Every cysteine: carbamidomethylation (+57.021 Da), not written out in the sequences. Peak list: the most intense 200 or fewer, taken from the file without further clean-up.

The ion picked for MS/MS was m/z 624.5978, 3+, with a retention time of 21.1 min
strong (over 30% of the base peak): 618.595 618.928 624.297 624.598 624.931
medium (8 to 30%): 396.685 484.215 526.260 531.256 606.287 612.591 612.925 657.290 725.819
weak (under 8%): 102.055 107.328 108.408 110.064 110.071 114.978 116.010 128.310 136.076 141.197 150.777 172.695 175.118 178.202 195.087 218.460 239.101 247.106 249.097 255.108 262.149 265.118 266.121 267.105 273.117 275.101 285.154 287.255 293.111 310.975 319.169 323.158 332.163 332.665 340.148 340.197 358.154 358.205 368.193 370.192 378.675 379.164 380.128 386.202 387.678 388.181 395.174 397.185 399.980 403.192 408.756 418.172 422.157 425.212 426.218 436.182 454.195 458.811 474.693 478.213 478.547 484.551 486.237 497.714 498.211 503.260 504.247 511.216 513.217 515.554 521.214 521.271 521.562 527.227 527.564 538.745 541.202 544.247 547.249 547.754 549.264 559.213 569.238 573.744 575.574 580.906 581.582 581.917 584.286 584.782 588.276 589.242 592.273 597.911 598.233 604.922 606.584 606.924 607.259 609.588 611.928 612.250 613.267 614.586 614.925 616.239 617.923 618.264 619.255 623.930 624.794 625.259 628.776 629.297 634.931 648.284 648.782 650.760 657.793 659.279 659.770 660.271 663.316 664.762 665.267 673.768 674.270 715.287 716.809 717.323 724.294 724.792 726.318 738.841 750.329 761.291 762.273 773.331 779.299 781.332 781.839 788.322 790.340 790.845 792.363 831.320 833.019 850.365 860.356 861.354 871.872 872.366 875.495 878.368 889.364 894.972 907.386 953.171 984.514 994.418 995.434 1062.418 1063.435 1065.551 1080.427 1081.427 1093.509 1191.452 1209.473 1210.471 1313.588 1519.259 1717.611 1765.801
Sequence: EYEHGYVSDEHTYSR
Match confidence: high
Mods: none | Chemical formula: C81H110N22O30 | Calculated mass: 1870.7758 Da | Mass error: -2.3 ppm | Backbone bonds with an ion: 14 of 14 | Precursor neutral mass: 1870.772 Da | Residues whose order the peaks leave open: none
Fragment matches: precursor+++ = 624.60, precursor-H2O+++ = 618.60, precursor+++ 13C = 624.93, precursor-H2O+++ 13C = 618.93, y11++ = 657.29, y12++ = 725.82, y6++ = 396.69, y4 = 526.26, y12+++ = 484.22, y6-H2O++ = 387.68, y11++ 13C = 657.79, y5++ = 332.16, y12+++ 13C = 484.55, a2 = 265.12, y14+++ = 581.58, imm(H) = 110.07, y13+++ = 527.23, y12++ 13C = 726.32, b9 = 1080.43, y13++ = 790.34, y3 = 425.21, y5 = 663.32, y8++ = 497.71, b9-H2O = 1062.42, y8 = 994.42, y7++ = 454.20, y6++ 13C = 397.19, y14+++ 13C = 581.92, y13-H2O++ = 781.33, b11++ = 673.77, y9++ = 547.25, y13+++ 13C = 527.56, y13++ 13C = 790.85, y10++ = 628.78, b10-H2O = 1191.45, b10 = 1209.47, b4-H2O = 541.20, b4 = 559.21, b2 = 293.11, y11-H2O++ = 648.28, b11-H2O++ = 664.76, y12-H2O++ = 716.81, b6-H2O = 761.29, y5-H2O++ = 323.16, b11++ 13C = 674.27, y6-H2O++ 13C = 388.18, b9 13C = 1081.43, y6 = 792.36, b2-H2O = 275.10, b6 = 779.30, y5++ 13C = 332.67, y13-H2O++ 13C = 781.84, y2 = 262.15, b12++ = 724.29, y9++ 13C = 547.75, b5-H2O = 598.23, y8++ 13C = 498.21, imm(Y) = 136.08, b5 = 616.24, b12-H2O++ = 715.29, b7 = 878.37, int. HG = 195.09, y11-H2O++ 13C = 648.78, b10 13C = 1210.47, b7-H2O = 860.36, y1 = 175.12, a1 = 102.06, b11-H2O++ 13C = 665.27, y14++ = 871.87, y11 = 1313.59, y7 = 907.39, y7-H2O = 889.36, a7 = 850.37, b12++ 13C = 724.79, y3 13C = 426.22, b7-H2O 13C = 861.35, b3 = 422.16, a2 13C = 266.12

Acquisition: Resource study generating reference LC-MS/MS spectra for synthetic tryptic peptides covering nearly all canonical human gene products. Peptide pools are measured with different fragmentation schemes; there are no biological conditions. Recorded for this sample: run type: standard. Ion dissociation was performed by HCD. Sample: chemically synthesised peptides.